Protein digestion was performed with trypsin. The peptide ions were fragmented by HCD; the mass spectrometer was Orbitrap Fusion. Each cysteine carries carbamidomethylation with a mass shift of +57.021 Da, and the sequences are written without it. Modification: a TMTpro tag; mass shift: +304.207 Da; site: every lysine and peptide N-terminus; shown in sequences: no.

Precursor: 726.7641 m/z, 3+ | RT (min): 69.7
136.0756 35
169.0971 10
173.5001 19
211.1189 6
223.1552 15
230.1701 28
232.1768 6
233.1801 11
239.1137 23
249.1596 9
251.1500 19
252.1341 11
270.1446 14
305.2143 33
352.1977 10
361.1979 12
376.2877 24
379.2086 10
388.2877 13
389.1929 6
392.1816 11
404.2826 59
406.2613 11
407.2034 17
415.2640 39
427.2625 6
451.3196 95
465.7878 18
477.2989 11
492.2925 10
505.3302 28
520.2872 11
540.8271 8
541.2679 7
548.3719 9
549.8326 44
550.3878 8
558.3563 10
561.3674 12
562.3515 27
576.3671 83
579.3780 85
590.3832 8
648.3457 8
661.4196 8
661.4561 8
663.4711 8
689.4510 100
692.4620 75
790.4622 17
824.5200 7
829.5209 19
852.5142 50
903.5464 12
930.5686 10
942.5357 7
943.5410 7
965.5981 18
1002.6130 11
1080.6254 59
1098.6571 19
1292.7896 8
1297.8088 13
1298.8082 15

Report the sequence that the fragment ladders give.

Precursor m/z 726.7641, charge 3+, neutral mass 2177.270 Da.

y ions read from the C-terminal end; the starting point is water plus a proton (19.018):
y1 451.3196: +432.3018 = K(+304.21)
y2 579.3780: +128.0584 = Q
y3 692.4620: +113.0840 = L/I
y4 829.5209: +137.0589 = H
y5 930.5686: +101.0477 = T
y7 1098.6571: +168.0885 = perhaps A + P (order unknown)
Gap between the last y ion and the whole peptide (MH+): 1079.62 = an unread stretch

Here is the b series, read from the N-terminus and starting from a proton (1.007):
b1 404.2826: +403.2753 = V with the terminal +304.21
b2 505.3302: +101.0476 = T
b3 576.3671: +71.0369 = A
b4 689.4510: +113.0839 = L/I
b5 852.5142: +163.0632 = Y
b6 965.5981: +113.0839 = L/I
b7 1080.6254: +115.0273 = D

Result: VTALYLD[gap 168.0885]THLQK, incomplete where a mass is shown. I and L are not distinguished.

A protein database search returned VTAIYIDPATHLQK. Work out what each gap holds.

Gap 168.0885 -> PA (168.090)
Peptide mass: 2177.271 Da (calculated).

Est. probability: 99%
Annotated peaks: 689.4510 b4, 451.3196 y1, 579.3780 y2, 576.3671 b3, 692.4620 y3, 1080.6254 b7, 404.2826 b1, 852.5142 b5, 549.8326 y7^2, 415.2640 y4^2, 136.0756 immonium Y, 305.2143 intact tag, 505.3302 b2, 562.3515 y2-NH3, 376.2877 a1, 239.1137 int(TH), 251.1500 int(HL), 829.5209 y4, 1098.6571 y7, 465.7878 y5^2, 965.5981 b6, 407.2034 int(PATH), 223.1552 int(HL-CO), 270.1446 int(PAT), 561.3674 y2-H2O, 392.1816 int(YID), 252.1341 int(PAT-H2O), 520.2872 int(PATHL), 379.2086 int(HLQ), 930.5686 y5, 352.1977 int(THL), 169.0971 int(PA), 558.3563 b3-H2O, 548.3719 a3, 648.3457 int(PATHLQ), 661.4561 a4, 540.8271 y7-H2O^2, 824.5200 a5, 211.1189 int(TH-CO)